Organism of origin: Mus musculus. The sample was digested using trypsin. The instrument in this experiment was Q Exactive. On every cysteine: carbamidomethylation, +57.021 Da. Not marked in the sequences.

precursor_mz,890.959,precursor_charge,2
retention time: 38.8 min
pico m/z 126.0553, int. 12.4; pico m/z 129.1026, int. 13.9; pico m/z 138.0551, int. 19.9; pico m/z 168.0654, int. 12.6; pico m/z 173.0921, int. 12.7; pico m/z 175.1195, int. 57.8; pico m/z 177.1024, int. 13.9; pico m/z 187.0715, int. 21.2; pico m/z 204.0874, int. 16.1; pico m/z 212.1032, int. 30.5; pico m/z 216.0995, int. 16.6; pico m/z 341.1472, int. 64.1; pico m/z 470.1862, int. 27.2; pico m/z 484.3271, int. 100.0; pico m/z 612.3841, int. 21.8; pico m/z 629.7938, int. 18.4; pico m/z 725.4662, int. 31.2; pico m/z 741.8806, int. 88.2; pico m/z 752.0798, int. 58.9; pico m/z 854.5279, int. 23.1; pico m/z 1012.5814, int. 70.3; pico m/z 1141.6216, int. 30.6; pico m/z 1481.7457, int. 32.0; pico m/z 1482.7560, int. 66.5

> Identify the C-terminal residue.
Arginine, i.e. R.

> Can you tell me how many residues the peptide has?
Length: 16 residues.

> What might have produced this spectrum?
DALPNEEGTELQPIVR
Estimated probability: 0.99

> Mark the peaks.
175.1195 (y1), 484.3271 (y4), 612.3841 (y5), 725.4662 (y6), 1012.5814 (y9), 1141.6216 (y10), 187.0715 (b2), 212.1032 (int. PN), 341.1472 (int. PNE), 470.1862 (int. PNEE)

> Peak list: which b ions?
b2.